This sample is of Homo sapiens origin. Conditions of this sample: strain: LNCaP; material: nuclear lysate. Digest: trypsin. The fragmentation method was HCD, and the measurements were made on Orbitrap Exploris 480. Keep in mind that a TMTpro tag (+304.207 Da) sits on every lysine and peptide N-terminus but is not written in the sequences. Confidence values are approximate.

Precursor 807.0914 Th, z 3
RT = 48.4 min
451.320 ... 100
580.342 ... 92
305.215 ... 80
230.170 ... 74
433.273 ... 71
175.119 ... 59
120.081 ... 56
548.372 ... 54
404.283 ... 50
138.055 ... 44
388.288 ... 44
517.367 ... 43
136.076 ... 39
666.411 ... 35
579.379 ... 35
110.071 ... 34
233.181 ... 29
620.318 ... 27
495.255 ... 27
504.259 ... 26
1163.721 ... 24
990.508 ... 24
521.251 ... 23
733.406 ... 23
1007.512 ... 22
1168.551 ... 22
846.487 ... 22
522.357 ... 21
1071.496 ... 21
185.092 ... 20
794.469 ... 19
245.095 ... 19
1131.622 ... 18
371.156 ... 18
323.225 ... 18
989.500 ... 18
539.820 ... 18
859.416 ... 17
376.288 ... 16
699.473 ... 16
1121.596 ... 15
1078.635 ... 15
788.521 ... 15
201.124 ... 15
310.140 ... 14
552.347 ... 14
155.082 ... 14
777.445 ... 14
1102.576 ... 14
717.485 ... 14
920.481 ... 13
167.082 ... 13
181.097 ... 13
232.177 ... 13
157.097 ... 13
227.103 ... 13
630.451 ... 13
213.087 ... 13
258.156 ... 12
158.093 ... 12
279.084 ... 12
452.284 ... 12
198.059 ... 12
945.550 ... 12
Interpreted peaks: 451.320: y(1), 522.357: y(2), 579.379: y(3), 666.411: y(4), 794.469: y(5), 433.273: b(1), 580.342: b(2), 920.481: b(5), 1007.512: b(6), 777.445: y(5)-NH3, 989.500: b(6)-H2O, 1102.576: b(7)-H2O, 552.347: a(2), 120.081: immonium F, 305.215: whole tag
Assignment: QFPENSLQMM(ox)VQSGAK [weak]; or QFPENSLQM(ox)MVQSGAK [weak]
Protein match: DNA-directed RNA polymerase I subunit RPA1 (POLR1A, O95602) | Protein positions: 888-903 | Species: Homo sapiens | Measured neutral mass: 2418.252 Da